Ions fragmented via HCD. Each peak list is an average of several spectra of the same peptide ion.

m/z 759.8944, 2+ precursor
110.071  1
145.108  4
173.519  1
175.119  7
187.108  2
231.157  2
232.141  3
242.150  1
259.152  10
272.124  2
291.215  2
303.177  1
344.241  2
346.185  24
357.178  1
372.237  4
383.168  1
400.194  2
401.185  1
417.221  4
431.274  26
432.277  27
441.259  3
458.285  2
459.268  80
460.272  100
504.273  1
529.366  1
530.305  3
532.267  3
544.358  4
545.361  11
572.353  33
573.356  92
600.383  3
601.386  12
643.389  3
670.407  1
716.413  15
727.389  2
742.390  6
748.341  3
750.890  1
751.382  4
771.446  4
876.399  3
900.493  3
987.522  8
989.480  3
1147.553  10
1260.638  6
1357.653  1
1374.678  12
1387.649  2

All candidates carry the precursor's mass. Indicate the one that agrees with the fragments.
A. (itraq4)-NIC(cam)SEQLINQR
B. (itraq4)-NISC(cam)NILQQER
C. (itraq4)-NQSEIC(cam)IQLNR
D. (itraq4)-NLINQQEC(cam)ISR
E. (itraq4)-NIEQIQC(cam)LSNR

Candidate A. b and y ions matched to peaks: 16 for A, 7 for B, 7 for C, 5 for D and 5 for E.

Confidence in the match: 0.99
Identified fragments:
cleaved tag 145.108
y1 175.119
a1 231.157
b1 259.152
y2 303.177
a2 344.241
b2 372.237
y3-NH3 400.194
y3 417.221
a3 504.273
y4 530.305
b3 532.267
y5 643.389
b5 748.341
precursor-H2O²⁺ 750.890
precursor-NH3²⁺ 751.382
y6 771.446
b6 876.399
y7 900.493
y8 987.522
b7 989.480
y9 1147.553
y10 1260.638